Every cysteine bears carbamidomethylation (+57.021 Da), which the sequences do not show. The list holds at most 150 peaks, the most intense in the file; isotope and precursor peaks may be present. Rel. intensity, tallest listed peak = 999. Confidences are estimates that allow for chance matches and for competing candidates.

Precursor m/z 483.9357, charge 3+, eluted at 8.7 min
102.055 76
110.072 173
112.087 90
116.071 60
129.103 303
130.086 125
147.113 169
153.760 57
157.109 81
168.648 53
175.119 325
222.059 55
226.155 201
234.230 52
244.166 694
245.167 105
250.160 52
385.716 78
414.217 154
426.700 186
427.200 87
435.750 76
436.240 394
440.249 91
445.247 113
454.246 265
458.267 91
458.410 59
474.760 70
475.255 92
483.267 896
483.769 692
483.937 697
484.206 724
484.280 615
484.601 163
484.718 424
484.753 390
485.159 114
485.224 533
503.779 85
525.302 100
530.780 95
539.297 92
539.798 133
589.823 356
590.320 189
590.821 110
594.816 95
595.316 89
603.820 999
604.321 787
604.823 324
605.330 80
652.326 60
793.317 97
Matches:
  QVRRTEHVAEPK	99%
Chemical formula: C61H104N22O19
Monoisotopic mass: 1448.7848 Da
Error: +0.3 ppm
Matched intensity: 43%
From protein: Protein MGARP (Mgarp, Q8VI64)
Species: Mus musculus
Observed mass: 1448.785 Da
Fragment matches: 102.055 [imm E], 110.072 [imm H], 112.087 [imm R-NH3], 129.103 [y1-H2O], 130.086 [y1-NH3], 147.113 [y1], 226.155 [y2-H2O], 244.166 [y2], 245.167 [y2 isotope], 385.716 [b6++], 454.246 [b7++], 483.937 [p+++], 503.779 [b8++], 525.302 [y5-H2O], 530.780 [b9-NH3++], 539.297 [b9++], 594.816 [b10-H2O++], 595.316 [b10-H2O++ isotope], 603.820 [b10++], 604.321 [b10++ isotope], 604.823 [b10++ 2nd isotope], 605.330 [b10++ 3rd isotope]

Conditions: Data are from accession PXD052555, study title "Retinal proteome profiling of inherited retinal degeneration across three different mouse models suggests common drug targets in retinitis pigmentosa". The sample was sourced from Mus musculus. Sample conditions: material: retina; genotype: Pde6b rd10 homozygous; health: retinitis pigmentosa model; time: postnatal day 38; setting: dark rearing to postnatal day 28, then cyclic light rearing for 9 days; sex: female. Proteolytic enzyme: trypsin. Mass spectrometer: Q Exactive. Fragmentation method: HCD.